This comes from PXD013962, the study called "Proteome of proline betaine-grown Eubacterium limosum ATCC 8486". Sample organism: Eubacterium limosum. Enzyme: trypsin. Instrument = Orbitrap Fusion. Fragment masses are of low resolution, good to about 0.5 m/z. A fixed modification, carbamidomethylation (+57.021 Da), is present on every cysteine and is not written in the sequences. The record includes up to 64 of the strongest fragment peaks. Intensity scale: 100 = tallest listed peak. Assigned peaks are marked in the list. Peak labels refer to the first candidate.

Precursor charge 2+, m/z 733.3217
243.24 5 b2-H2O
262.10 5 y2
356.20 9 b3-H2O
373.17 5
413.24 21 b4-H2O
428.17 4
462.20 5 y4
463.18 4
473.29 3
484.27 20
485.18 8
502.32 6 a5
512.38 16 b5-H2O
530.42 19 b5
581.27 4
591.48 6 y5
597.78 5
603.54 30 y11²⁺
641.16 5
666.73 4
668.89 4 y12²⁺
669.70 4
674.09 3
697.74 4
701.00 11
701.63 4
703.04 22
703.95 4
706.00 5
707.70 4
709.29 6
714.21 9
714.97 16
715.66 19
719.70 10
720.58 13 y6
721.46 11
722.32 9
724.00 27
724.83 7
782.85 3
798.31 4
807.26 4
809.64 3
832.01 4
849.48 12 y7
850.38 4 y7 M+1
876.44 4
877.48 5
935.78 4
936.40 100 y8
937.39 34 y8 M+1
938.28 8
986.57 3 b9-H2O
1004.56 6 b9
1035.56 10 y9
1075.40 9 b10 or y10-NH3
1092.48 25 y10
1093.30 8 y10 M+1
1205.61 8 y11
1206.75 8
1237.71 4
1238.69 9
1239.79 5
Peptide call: EMLGVSEEEAEDK
How sure: confident
Runners-up: n/a
Modified residues: none
Chemical formula: C59H96N14O27S
Stretches of unproven order: A10-E11, D12-K13